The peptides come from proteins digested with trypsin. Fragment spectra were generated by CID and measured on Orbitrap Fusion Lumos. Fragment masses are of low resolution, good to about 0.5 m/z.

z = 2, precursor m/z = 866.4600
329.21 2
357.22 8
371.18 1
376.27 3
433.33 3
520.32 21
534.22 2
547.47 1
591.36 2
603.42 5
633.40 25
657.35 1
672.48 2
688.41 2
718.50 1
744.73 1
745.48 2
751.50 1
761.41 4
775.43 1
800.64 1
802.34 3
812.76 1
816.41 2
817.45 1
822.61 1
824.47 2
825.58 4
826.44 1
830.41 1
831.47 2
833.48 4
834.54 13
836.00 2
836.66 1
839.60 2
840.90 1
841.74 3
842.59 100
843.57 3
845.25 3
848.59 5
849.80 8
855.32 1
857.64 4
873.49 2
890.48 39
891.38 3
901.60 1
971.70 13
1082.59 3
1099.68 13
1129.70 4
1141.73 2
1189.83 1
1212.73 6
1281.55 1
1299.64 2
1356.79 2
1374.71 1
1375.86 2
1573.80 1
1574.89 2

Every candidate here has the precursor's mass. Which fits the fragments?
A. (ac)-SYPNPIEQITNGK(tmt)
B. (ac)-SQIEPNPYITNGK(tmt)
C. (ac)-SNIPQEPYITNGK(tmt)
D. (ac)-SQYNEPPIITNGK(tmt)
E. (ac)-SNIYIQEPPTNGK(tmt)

E

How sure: 0.99
Annotation: y1 376.27, y2 433.33, y5 745.48, y6 842.59, y7 971.70, y8 1099.68, y9 1212.73, y10++ 688.41, b3 357.22, b4 520.32, b5 633.40, b6 761.41, b7 890.48, b11 1299.64, b12 1356.79, y6-NH3 825.58, y8-NH3 1082.59, a3 329.21, p-H2O++ 857.64, y6-NH3 M+1 826.44, y6 M+1 843.57, b7 M+1 891.38